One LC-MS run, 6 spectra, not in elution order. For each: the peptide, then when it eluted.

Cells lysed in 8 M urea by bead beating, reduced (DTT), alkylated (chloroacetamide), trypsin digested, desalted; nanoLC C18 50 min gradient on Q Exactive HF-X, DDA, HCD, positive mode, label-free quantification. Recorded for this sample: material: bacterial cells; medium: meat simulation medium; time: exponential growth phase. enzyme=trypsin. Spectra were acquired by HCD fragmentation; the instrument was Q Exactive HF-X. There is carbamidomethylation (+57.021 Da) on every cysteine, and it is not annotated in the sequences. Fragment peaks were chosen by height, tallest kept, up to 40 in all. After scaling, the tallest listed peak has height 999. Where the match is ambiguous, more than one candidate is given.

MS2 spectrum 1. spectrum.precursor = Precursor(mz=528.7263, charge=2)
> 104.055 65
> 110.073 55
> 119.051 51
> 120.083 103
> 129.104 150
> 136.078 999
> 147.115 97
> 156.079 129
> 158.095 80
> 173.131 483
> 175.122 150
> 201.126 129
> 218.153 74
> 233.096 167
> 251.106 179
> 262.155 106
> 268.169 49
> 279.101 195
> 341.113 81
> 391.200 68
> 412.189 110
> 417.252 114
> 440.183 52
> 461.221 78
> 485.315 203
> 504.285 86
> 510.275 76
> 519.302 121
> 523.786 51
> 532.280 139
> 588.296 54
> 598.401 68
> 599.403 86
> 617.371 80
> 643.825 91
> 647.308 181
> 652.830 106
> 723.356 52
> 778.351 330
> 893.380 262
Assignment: YDMDDIER (almost certain)
Fragment ions:
| m/z | ion |
|---|---|
| 175.12 | y1 |
| 417.25 | y3 |
| 532.28 | y4 |
| 647.31 | y5 |
| 778.35 | y6 |
| 893.38 | y7 |
| 279.10 | b2 |
| 158.10 | y1-17 |
| 251.11 | a2 |
| 104.06 | imm(M) |
| 136.08 | imm(Y) |
RT (min): 38.8

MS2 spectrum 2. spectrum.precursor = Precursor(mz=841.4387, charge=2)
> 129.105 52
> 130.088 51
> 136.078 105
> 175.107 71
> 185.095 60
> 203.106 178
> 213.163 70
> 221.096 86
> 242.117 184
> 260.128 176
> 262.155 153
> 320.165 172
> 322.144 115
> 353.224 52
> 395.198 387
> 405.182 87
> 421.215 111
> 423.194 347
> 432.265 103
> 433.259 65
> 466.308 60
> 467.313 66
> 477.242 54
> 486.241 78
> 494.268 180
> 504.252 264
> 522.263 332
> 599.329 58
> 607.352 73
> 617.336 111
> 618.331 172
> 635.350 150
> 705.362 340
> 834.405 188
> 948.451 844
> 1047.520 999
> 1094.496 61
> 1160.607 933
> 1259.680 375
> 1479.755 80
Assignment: TTGYVIVNESGEAVSR (almost certain)
Fragment ions:
| m/z | ion |
|---|---|
| 262.16 | y2 |
| 432.27 | y4 |
| 618.33 | y6 |
| 705.36 | y7 |
| 834.41 | y8 |
| 948.45 | y9 |
| 1047.52 | y10 |
| 1160.61 | y11 |
| 1259.68 | y12 |
| 1479.76 | y14 |
| 203.11 | b2 |
| 260.13 | b3 |
| 423.19 | b4 |
| 522.26 | b5 |
| 635.35 | b6 |
| 185.10 | b2-18 |
| 242.12 | b3-18 |
| 405.18 | b4-18 |
| 504.25 | b5-18 |
| 617.34 | b6-18 |
| 395.20 | a4 |
| 494.27 | a5 |
| 607.35 | a6 |
| 213.16 | int(VI) |
| 221.10 | int(GY) |
| 320.17 | int(GYV) |
| 322.14 | int(TGY) |
| 421.22 | int(TGYV) |
| 136.08 | imm(Y) |
RT (min): 41.7

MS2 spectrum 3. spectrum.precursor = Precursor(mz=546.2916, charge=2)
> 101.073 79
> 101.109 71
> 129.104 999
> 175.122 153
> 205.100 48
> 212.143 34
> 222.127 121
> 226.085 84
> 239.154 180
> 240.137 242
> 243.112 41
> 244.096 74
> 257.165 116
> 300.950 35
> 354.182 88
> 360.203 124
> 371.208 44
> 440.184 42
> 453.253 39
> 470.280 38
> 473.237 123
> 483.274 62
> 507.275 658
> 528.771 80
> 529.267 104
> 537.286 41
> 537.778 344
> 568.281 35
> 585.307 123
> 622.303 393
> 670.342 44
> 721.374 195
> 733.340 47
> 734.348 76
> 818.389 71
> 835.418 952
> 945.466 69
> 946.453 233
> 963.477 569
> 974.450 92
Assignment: KQNVDFGQR (almost certain)
Fragment ions:
| m/z | ion |
|---|---|
| 175.12 | y1 |
| 360.20 | y3 |
| 507.28 | y4 |
| 622.30 | y5 |
| 721.37 | y6 |
| 835.42 | y7 |
| 963.48 | y8 |
| 257.17 | b2 |
| 371.21 | b3 |
| 470.28 | b4 |
| 585.31 | b5 |
| 818.39 | y7-17 |
| 945.47 | y8-18 |
| 946.45 | y8-17 |
| 473.24 | y8-18^2 |
| 239.15 | b2-18 |
| 240.14 | b2-17 |
| 354.18 | b3-17 |
| 453.25 | b4-17 |
| 568.28 | b5-17 |
| 101.11 | a1 |
| 537.29 | prec-18^2 |
| 537.78 | prec-17^2 |
| 205.10 | int(FG) |
| 243.11 | int(QN) |
| 101.07 | imm(Q) |
RT (min): 26.5

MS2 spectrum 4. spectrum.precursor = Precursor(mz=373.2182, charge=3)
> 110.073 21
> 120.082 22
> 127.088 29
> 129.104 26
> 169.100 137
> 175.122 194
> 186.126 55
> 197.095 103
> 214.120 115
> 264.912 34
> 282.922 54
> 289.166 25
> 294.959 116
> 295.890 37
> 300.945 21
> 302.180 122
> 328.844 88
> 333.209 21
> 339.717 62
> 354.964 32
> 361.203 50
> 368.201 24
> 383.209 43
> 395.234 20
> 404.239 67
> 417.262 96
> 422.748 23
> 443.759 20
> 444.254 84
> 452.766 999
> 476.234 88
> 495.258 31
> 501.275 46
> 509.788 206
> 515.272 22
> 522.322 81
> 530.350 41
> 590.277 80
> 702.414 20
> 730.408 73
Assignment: VNPERPLHR (almost certain)
Fragment ions:
| m/z | ion |
|---|---|
| 175.12 | y1 |
| 522.32 | y4 |
| 339.72 | y5^2 |
| 404.24 | y6^2 |
| 452.77 | y7^2 |
| 302.18 | y7^3 |
| 509.79 | y8^2 |
| 214.12 | b2 |
| 395.23 | y6-18^2 |
| 443.76 | y7-18^2 |
| 444.25 | y7-17^2 |
| 501.28 | y8-17^2 |
| 197.10 | b2-17 |
| 186.13 | a2 |
| 383.21 | int(PER) |
| 730.41 | int(PERPLH) |
| 110.07 | imm(H) |
RT (min): 23.6

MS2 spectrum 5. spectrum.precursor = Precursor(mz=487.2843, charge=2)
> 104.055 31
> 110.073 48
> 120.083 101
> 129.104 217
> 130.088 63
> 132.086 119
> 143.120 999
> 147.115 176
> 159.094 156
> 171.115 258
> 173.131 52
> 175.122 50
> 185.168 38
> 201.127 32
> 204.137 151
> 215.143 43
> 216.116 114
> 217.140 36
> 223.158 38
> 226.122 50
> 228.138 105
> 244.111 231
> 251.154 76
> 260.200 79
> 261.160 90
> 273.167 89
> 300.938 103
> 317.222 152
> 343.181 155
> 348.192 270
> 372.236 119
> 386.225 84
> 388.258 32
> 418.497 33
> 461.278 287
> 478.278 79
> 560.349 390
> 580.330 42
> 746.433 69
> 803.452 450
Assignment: GIGWVISNK (almost certain)
Fragment ions:
| m/z | ion |
|---|---|
| 147.12 | y1 |
| 261.16 | y2 |
| 348.19 | y3 |
| 461.28 | y4 |
| 560.35 | y5 |
| 746.43 | y6 |
| 803.45 | y7 |
| 171.12 | b2 |
| 228.14 | b3 |
| 129.10 | y1-18 |
| 130.09 | y1-17 |
| 143.12 | a2 |
| 478.28 | prec-18^2 |
| 173.13 | int(IS-28) |
| 201.13 | int(IS) |
| 216.12 | int(GW-28) |
| 244.11 | int(GW) |
| 343.18 | int(GWV) |
| 159.09 | imm(W) |
RT (min): 47.7

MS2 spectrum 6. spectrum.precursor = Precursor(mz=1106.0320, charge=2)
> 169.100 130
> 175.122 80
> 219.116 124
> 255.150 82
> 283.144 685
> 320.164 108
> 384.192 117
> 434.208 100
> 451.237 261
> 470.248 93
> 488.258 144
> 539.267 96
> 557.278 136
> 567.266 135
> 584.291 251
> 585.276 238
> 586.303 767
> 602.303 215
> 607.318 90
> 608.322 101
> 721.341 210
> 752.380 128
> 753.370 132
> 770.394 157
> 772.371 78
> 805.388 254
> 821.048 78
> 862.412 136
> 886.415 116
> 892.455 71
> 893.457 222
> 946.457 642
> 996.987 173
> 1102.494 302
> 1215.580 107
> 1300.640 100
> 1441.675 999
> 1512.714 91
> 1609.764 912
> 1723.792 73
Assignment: FATPANPAPEISENGEPGQER (almost certain)
Fragment ions:
| m/z | ion |
|---|---|
| 175.12 | y1 |
| 586.30 | y5 |
| 772.37 | y7 |
| 886.42 | y8 |
| 1102.49 | y10 |
| 1215.58 | y11 |
| 1441.68 | y13 |
| 721.34 | y13^2 |
| 1512.71 | y14 |
| 1609.76 | y15 |
| 805.39 | y15^2 |
| 862.41 | y16^2 |
| 946.46 | y18^2 |
| 996.99 | y19^2 |
| 219.12 | b2 |
| 320.16 | b3 |
| 488.26 | b5 |
| 602.30 | b6 |
| 770.39 | b8 |
| 470.25 | b5-18 |
| 584.29 | b6-18 |
| 585.28 | b6-17 |
| 752.38 | b8-18 |
| 753.37 | b8-17 |
| 169.10 | int(PA) |
| 283.14 | int(PAN) |
| 384.19 | int(TPAN) |
| 451.24 | int(PANPA) |
RT (min): 42.2